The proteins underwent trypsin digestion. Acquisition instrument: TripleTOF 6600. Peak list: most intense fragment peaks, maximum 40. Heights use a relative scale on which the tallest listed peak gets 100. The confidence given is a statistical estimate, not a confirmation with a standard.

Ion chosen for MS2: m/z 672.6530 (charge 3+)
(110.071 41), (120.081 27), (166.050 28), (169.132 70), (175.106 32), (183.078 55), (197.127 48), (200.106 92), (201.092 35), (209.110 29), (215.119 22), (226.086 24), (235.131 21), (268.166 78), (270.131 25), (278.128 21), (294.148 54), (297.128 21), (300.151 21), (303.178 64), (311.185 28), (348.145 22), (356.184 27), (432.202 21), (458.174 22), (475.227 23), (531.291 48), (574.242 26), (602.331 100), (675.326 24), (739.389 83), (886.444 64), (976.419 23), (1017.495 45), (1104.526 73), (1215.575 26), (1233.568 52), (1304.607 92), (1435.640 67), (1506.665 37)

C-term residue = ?
R, arginine.

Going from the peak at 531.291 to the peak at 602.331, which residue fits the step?
The residue mass of alanine (A) is 71.037, which matches the gap of 71.040.

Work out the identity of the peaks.
y6 (602.33) | b2 (200.11) | y12 (1304.61) | y7 (739.39) | internal PVA (268.17) | y10 (1104.53) | internal PV-CO (169.13) | y13 (1435.64) | y3 (303.18) | y8 (886.44) | b2-NH3 (183.08) | y11 (1233.57) | internal PV (197.13) | y5 (531.29) | y9 (1017.50) | imm. H (110.07) | y14 (1506.67) | imm. F (120.08) | y11-H2O (1215.58)

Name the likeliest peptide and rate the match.
AQNPVAMAESMFHAVEAGR
Assignment confidence: 99%

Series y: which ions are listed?
y3, y5, y6, y7, y8, y9, y10, y11, y12, y13 and y14.